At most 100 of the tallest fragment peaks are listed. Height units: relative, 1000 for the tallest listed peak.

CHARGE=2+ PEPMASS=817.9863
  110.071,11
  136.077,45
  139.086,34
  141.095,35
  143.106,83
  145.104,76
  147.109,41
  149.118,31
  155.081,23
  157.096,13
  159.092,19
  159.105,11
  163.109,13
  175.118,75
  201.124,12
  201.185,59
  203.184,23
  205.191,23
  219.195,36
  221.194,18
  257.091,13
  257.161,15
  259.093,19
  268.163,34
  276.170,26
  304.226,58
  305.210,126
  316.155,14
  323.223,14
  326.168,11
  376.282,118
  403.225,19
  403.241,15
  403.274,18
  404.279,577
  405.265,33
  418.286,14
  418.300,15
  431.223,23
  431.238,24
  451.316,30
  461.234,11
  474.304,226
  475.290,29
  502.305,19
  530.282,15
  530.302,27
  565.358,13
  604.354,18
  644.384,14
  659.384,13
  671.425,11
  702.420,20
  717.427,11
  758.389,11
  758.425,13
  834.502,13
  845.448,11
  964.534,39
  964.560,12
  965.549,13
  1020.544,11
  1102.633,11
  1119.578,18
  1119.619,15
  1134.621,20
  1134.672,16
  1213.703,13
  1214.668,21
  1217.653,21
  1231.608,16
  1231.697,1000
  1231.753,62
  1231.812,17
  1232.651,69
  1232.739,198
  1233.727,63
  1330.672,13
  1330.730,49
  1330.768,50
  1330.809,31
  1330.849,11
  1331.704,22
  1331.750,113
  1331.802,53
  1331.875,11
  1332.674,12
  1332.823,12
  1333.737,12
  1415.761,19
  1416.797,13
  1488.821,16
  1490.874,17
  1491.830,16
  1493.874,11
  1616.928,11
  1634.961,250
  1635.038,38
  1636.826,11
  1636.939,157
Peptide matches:
1) [+304.2054]-VPGLYVIDSIVR (99%)
Calculated monoisotopic mass: 1633.9710 Da
Error: -7.9 ppm
Explained intensity: 48%
Bonds covered: 7 of 11
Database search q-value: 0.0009
Observed mass: 1633.958 Da
Order not shown by the fragments: G3-L4, I7-D8, S9-V11
Peak identities: 1231.697 [y11] | 404.279 [b1] | 474.304 [y4] | 305.210 [intact tag] | 376.282 [a1] | 175.118 [y1] | 136.077 [Imm-Y] | 964.534 [y8] | 268.163 [internal PGL] | 155.081 [internal PG] | 1214.668 [y11-17] | 702.420 [y6] | 1134.672 [y10] | 257.161 [y2-17] | 1213.703 [y11-18] | 834.502 [b5] | 201.124 [internal SI]

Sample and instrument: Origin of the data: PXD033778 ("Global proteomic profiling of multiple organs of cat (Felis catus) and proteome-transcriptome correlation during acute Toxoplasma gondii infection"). In terms of species, the sample is from Felis catus. Recorded for this sample: time: 7 days post-infection. The protein sample was treated with trypsin for digestion. Source instrument: TripleTOF 5600.